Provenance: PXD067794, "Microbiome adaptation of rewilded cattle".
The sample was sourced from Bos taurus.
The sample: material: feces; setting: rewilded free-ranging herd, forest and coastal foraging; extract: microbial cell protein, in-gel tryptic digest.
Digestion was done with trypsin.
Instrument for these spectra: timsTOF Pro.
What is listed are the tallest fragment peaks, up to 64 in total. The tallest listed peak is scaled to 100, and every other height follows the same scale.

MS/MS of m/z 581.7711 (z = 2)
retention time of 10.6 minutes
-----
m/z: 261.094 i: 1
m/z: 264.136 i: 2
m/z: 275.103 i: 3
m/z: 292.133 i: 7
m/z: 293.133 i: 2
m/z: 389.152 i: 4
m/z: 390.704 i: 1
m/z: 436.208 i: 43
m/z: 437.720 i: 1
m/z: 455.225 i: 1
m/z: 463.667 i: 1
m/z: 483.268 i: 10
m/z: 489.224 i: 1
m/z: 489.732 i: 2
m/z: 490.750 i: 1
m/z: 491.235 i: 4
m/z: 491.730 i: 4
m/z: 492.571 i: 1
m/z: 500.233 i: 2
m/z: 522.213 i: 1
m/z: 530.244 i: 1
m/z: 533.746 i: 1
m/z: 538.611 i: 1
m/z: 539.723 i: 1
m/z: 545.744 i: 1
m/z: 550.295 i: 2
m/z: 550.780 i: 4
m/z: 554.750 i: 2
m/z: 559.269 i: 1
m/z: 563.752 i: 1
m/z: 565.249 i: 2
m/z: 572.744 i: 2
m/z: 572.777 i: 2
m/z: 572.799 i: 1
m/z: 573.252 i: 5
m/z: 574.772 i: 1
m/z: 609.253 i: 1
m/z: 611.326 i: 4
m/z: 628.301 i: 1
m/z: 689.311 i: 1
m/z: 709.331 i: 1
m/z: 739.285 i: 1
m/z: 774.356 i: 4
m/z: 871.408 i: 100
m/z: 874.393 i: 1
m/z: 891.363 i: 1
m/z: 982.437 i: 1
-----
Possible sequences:
#1 YQPM(diox)QPNPR - fairly confident, 90%
Modifications: dioxidation on M4 | Mass error: +3.4 ppm | Share of listed intensity explained: 73% | Bond coverage: 6 of 8 | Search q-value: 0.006 | Protein: Myeloperoxidase (MPO, A6QPT4) | Precursor neutral mass: 1161.528 Da | Order not fixed by the main ion series: P6-N7, P8-R9
Labelled peaks:
483.268 y4
611.326 y5
774.356 y6
871.408 y7
436.208 y7²⁺
500.233 y8²⁺
891.363 b7
982.437 y8-NH3
275.103 b2-NH3
264.136 a2
573.252 precursor-NH3²⁺